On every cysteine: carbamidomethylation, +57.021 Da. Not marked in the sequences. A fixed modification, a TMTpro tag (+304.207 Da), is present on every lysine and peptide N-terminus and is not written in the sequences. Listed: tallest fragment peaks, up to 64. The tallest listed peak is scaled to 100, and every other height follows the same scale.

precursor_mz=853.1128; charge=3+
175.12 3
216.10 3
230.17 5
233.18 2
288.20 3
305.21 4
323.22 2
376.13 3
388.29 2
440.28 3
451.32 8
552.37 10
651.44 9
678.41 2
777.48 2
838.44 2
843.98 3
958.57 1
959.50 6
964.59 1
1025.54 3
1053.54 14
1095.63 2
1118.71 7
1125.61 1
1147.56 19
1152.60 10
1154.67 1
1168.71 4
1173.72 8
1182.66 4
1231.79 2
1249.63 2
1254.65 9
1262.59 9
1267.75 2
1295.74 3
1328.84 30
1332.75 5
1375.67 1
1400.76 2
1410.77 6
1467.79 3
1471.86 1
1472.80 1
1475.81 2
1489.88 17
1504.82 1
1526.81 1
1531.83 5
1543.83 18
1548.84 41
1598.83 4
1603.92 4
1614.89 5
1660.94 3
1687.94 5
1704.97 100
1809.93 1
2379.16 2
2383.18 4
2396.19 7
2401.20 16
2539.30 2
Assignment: KDENSIN(deam)GMPNMTVELR
Reliability: probable
Other possibilities: none in contention
Formula: C95[13C]14H183N25[15N]4O36S2
Explained intensity: 15%
Neutral mass: 2556.317 Da
Marked peaks:
m/z 175.12: y1
m/z 288.20: y2
m/z 305.21: cleaved tag
m/z 959.50: y8
m/z 1095.63: b4
m/z 1147.56: y10
m/z 1154.67: a5
m/z 1182.66: b5
m/z 1262.59: y11
m/z 1267.75: a6
m/z 1295.74: b6
m/z 1375.67: y12
m/z 1410.77: b7
m/z 1467.79: b8
m/z 1598.83: b9
m/z 1809.93: b11

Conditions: Taxonomy: Rattus norvegicus. Experimental condition: material: hippocampus; time: young adult (8 weeks old at start); tmt mix: ethanol gavage and water gavage rats; fraction: 21. Cleavage enzyme: trypsin. Note that the instrument was Q Exactive HF.